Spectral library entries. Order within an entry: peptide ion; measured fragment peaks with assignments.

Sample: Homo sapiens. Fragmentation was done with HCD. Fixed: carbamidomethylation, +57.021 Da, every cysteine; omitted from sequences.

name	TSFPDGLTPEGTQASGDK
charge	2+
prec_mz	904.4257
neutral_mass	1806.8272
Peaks
120.08;247 [imm. F]
129.10;30 [y1-H2O]
136.08;46
147.11;55 [y1]
171.08;22 [b2-H2O]
181.06;25
185.09;38 [int(PD-CO)]
189.09;37 [b2]
199.07;24
213.09;66 [int(PD)]
216.10;421 [int(ASG)]
233.13;24
260.20;50
270.11;113 [int(PDG)]
287.14;35 [int(GTQ)]
315.17;256
318.15;142 [b3-H2O]
319.16;38 [y3]
330.18;27
336.16;31 [b3]
337.19;26
355.20;119
358.18;42
360.16;28 [int(FPD)]
371.23;48
383.20;112 [int(PDGL)]
389.24;54
398.18;27
406.20;56 [y4]
434.25;38
446.70;49 [y9^2]
456.25;39
462.25;37
466.23;124
477.23;57 [y5]
484.25;132 [int(PDGLT)]
486.21;27
488.31;54
495.23;67 [y10^2]
538.24;33
548.29;53
549.27;25
576.76;25
587.24;29 [b6-H2O]
599.29;29
605.30;45 [y6]
613.30;30
616.37;26
631.32;30
667.29;56
682.33;35
684.31;34
685.33;35
690.35;25 [a7]
700.33;73 [b7-H2O]
717.43;54
718.34;40 [b7]
727.85;123 [y15-H2O^2]
734.37;74
736.85;431 [y15^2]
763.36;123 [y8]
767.35;23
778.32;23
780.36;56
783.37;48
795.34;235
801.38;77 [b8-H2O]
810.39;180 [y16^2]
819.39;37 [b8]
843.36;47
859.43;25
892.41;58 [y9]
895.42;28 [precursor-H2O^2]
897.43;41
902.50;147
958.94;72
971.45;55 [y10-H2O]
972.44;29 [y10-NH3]
989.46;999 [y10]
1011.47;33
1017.53;164
1046.49;33
1072.50;33 [y11-H2O]
1088.57;225
1090.51;448 [y11]
1098.50;50
1152.52;102
1159.61;163
1203.59;56 [y12]
1212.56;70
1242.62;23 [y13-H2O]
1260.64;257
1347.69;200
1375.64;100 [y14]
1462.65;25
1472.70;207 [y15]
1474.68;37
1494.75;146
1559.70;94
1593.83;42
Match probability: 0.99

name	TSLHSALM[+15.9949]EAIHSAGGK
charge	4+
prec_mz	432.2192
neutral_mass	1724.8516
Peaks
110.07;77 [imm. H]
116.07;14
120.08;34
127.09;25
129.10;81 [y1-H2O]
142.09;14
143.08;28
159.08;15
161.09;108 [a2]
169.10;21
171.08;22 [b2-H2O]
173.13;199
175.12;26
187.11;946 [y2-NH3]
189.09;75 [b2]
201.12;94
208.95;210
210.95;257
215.10;194
218.90;13
229.83;13
237.06;40
241.20;14
249.12;25
251.15;32
269.57;17
278.65;71 [y6^2]
284.12;24
318.17;20
320.92;220
322.19;19 [int(AIH)]
322.92;176
332.19;39 [y4]
335.19;29 [y7^2]
338.18;19 [int(SLH)]
341.70;35
346.22;18
355.69;20 [b7^2]
370.70;79 [y8^2]
390.62;15
390.97;113
396.74;30
397.13;23
402.88;27
411.72;32
411.97;72
414.07;26
414.23;21
416.22;36 [precursor-CH4SO^4]
416.47;27 [precursor-CH4SO^4 iso1]
416.71;31
419.23;87 [y5]
421.23;19
423.21;30
423.47;20
425.91;26
426.22;156 [y9-H2O^2]
427.72;103 [precursor-H2O^4]
427.97;35 [precursor-H2O^4 iso1]
435.22;85 [y9^2]
440.25;262
450.28;29
462.73;29
470.28;20
475.57;107 [y14^3]
475.90;164 [y14^3 iso1]
476.74;33 [y10-CH4SO^2]
496.80;73
497.30;115
507.26;36
508.74;152 [y10^2]
510.32;65
513.26;197 [y15^3]
520.94;85
522.30;21
531.31;39
533.29;24
536.27;36
536.61;67
540.31;775
540.81;999
542.27;311 [y16^3]
556.28;125 [y6]
563.36;28
579.29;38 [b6-H2O]
597.30;41 [b6]
601.31;30
612.32;41 [y13-CH4SO^2]
615.38;40
644.32;120 [y13^2]
669.37;24 [y7]
691.42;95
692.43;22
710.38;64 [b7]
712.84;25 [y14^2]
740.40;35 [y8]
792.47;26
879.50;83
880.51;103
1255.01;21
Match probability: 0.99

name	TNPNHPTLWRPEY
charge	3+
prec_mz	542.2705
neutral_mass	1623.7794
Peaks
110.07;76 [imm. H]
113.04;51
120.08;40
129.07;117
129.10;46
136.08;78 [imm. Y]
147.11;32
155.08;12
157.10;36
171.08;75
172.07;55
181.06;54
182.08;24 [y1]
185.09;35
188.10;60 [a2]
193.10;44
198.09;49 [b2-H2O]
199.07;61 [b2-NH3]
208.06;24
216.10;393 [b2]
221.09;13
231.02;11
255.02;30
256.00;14
273.03;24
274.02;26
280.11;11
284.01;52
288.04;12
294.12;25
315.04;93
317.02;60
349.16;143 [int(PNH)]
408.18;29 [y3]
423.07;42
424.05;13
450.23;23
453.98;12
454.99;51
455.97;29
463.06;29
468.98;45
470.57;35 [y11^3]
479.97;12
480.09;27
486.02;30
491.23;13
497.00;82
497.24;52
498.76;55
507.98;22
508.58;10 [y12^3]
524.27;28
524.96;66
525.23;28
528.88;11
529.02;28
531.27;54
532.29;13
533.28;10
533.74;64
536.59;40 [precursor-NH3^3]
537.27;24
564.28;35 [y4]
579.78;56
590.80;13 [y9-H2O^2]
591.31;21
599.81;65 [y9^2]
614.82;11
623.34;28
636.80;45
656.83;31 [y10^2]
661.82;39
696.35;60 [y11-H2O^2]
696.84;141 [y11-NH3^2]
704.87;11
705.35;999 [y11^2]
713.85;30 [b12-NH3^2]
727.33;11
736.86;11
747.44;11
750.36;89 [y5]
752.38;27
754.37;11
762.37;50 [y12^2]
767.86;36
768.36;50
791.36;13
863.44;26 [y6]
864.43;20
899.46;50
962.43;10
965.50;22
986.42;43
1061.55;202 [y8]
1198.61;22 [y9]
Match probability: 0.99

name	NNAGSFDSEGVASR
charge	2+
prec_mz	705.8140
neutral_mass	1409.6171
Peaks
158.09;11 [y1-NH3]
175.12;48 [y1]
184.07;122
186.09;14 [int(NA)]
195.04;42
201.10;57 [a2]
211.08;13 [b2-H2O]
212.07;186 [b2-NH3]
216.10;11 [int(AGS)]
229.09;846 [b2]
262.15;145 [y2]
265.09;12
266.08;18
271.10;18
272.13;19 [a3]
282.12;20 [b3-H2O]
283.10;145 [b3-NH3]
294.95;13
300.13;584 [b3]
300.16;22
312.13;40
323.10;16
333.19;395 [y3]
340.13;79 [b4-NH3]
357.15;128 [b4]
382.14;12
392.12;14
399.16;38
403.52;19
409.15;46
410.13;49
426.17;46 [b5-H2O]
427.16;102 [b5-NH3]
432.26;21 [y4]
437.29;11
444.18;99 [b5]
489.28;220 [y5]
518.74;11 [y10-H2O^2]
537.60;13
539.19;44
556.20;16
557.20;44
573.24;51 [b6-H2O]
574.23;50
582.76;22 [y12-H2O^2]
591.25;24 [b6]
591.77;100 [y12^2]
608.77;15
618.32;100 [y6]
619.76;19
620.26;43
636.27;22
638.31;13
645.27;13
645.77;15
648.79;53 [y13^2]
649.81;13
653.78;17
654.28;23
660.27;14
671.26;13
679.78;63
687.33;17
687.81;23
688.30;141
688.80;159
689.29;49
696.81;223 [precursor-H2O^2]
697.30;496 [precursor-NH3^2]
793.31;15 [b8]
820.38;458 [y8]
887.32;14
945.33;18
949.43;16 [y9-H2O]
967.45;460 [y9]
1054.48;314 [y10]
1056.50;40
1061.42;49 [b11-NH3]
1078.44;24 [b11]
1093.50;39 [y11-H2O]
1095.49;14
1111.50;999 [y11]
1164.52;15 [y12-H2O]
1165.54;17
1182.54;538 [y12]
1306.57;17
1307.56;50
1308.54;21
Match probability: 0.99